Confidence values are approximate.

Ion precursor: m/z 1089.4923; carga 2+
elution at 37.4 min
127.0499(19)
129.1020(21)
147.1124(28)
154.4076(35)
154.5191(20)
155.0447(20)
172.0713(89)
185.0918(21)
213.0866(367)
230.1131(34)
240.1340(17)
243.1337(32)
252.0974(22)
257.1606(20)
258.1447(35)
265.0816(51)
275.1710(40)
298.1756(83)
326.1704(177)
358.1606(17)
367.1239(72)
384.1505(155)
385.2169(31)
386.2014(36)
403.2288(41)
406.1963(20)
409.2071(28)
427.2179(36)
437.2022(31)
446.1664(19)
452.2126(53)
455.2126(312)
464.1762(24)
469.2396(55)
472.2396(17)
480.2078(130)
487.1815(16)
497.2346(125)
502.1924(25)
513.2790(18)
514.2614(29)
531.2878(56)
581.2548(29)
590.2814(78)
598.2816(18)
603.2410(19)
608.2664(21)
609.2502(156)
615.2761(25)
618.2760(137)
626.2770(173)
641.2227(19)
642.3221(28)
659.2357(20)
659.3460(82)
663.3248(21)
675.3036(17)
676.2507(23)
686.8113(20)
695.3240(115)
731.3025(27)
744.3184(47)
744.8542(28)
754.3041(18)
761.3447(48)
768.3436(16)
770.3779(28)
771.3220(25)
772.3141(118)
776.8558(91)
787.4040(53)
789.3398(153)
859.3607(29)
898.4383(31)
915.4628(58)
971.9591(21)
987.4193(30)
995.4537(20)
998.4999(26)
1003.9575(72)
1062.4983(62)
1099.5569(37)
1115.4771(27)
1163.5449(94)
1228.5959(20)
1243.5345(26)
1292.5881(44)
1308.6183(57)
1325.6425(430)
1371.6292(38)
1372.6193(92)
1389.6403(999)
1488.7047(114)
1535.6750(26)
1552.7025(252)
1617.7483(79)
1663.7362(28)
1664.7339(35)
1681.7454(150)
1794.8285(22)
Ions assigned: 147.1124 y1, 275.1710 y2, 403.2288 y3, 531.2878 y4, 659.3460 y5, 787.4040 y6, 915.4628 y7, 1062.4983 y8, 1163.5449 y9, 1292.5881 y10, 1389.6403 y11, 695.3240 y11^2, 1552.7025 y12, 776.8558 y12^2, 1681.7454 y13, 1794.8285 y14, 1003.9575 y16^2, 172.0713 b2, 384.1505 b4, 497.2346 b5, 626.2770 b6, 789.3398 b7, 129.1020 y1-H2O, 257.1606 y2-H2O, 258.1447 y2-NH3, 385.2169 y3-H2O, 386.2014 y3-NH3, 513.2790 y4-H2O, 514.2614 y4-NH3, 642.3221 y5-NH3, 770.3779 y6-NH3, 898.4383 y7-NH3, 998.4999 y8-CH4SO, 1228.5959 y10-CH4SO, 1325.6425 y11-CH4SO, 1371.6292 y11-H2O, 1372.6193 y11-NH3, 663.3248 y11-CH4SO^2, 686.8113 y11-NH3^2, 1488.7047 y12-CH4SO, 1535.6750 y12-NH3, 744.8542 y12-CH4SO^2, 768.3436 y12-NH3^2, 1617.7483 y13-CH4SO, 1663.7362 y13-H2O, 971.9591 y16-CH4SO^2, 995.4537 y16-NH3^2, 155.0447 b2-NH3, 252.0974 b3-NH3, 367.1239 b4-NH3, 480.2078 b5-NH3, 608.2664 b6-H2O, 609.2502 b6-NH3, 771.3220 b7-H2O, 772.3141 b7-NH3, 469.2396 a5, 598.2816 a6, 761.3447 a7, 185.0918 int. PD-CO, 213.0866 int. PD, 243.1337 int. IE, 326.1704 int. PDI, 358.1606 int. DIE, 406.1963 int. IEY, 455.2126 int. PDIE, 603.2410 int. PETM(ox)Q, 618.2760 int. PDIEY, 731.3025 int. PETM(ox)QQ, 1664.7339 y13-H2O 13C
Proposed sequence: GNPDIEYPETM(ox)QQQQQQK (prob. 99%)
Modifications: oxidation on M11
Molecular formula: C90H140N26O35S
Calculated mass: 2176.9695 Da
Mass error: +0.2 ppm
Bonds covered: 15 of 17
Neutral mass: 2176.970 Da

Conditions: The enzyme used for digestion was trypsin. Instrument used: Orbitrap Exploris 480. Fragmentation used: HCD.